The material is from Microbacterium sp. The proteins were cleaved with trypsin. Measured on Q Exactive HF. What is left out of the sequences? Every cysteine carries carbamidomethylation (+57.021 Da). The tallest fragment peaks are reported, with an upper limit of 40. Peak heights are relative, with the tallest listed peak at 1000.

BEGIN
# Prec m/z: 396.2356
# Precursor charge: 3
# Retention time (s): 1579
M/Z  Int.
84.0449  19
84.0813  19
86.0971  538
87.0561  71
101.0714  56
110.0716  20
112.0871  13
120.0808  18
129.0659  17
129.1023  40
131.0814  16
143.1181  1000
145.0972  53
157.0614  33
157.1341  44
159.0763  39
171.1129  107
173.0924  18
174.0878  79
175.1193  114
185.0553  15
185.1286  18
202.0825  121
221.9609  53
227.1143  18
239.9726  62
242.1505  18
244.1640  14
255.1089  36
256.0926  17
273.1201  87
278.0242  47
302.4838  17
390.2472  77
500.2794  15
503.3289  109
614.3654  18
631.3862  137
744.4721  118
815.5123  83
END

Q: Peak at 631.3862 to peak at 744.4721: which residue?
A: Gap 113.0859: leucine or isoleucine (L/I), residue mass 113.0841.

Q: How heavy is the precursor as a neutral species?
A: It is 1185.685 Da, since (m/z − 1.00728) × 3 gives that value.

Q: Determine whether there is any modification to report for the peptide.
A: None.

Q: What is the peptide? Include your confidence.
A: GINSALQLSKR
Confidence in the match: 0.99

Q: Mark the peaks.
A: 175.1193: y1, 390.2472: y3, 503.3289: y4, 631.3862: y5, 744.4721: y6, 815.5123: y7, 171.1129: b2, 614.3654: y5-NH3, 500.2794: y9-NH3++, 143.1181: a2, 131.0814: int. SA-CO, 157.1341: int. AL-CO, 159.0763: int. SA, 174.0878: int. NS-CO, 185.1286: int. AL, 202.0825: int. NS, 242.1505: int. LQ, 255.1089: int. NSA-H2O, 273.1201: int. NSA, 84.0449: imm. Q-NH3, 84.0813: imm. K-NH3, 86.0971: imm. L/I, 87.0561: imm. N, 101.0714: imm. Q, 112.0871: imm. R-NH3

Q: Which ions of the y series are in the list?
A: y1, y3, y4, y5, y6 and y7.

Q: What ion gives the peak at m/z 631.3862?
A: You are looking at y5 at m/z 631.3862, which corresponds to the last 5 residues (QLSKR), charge 1+.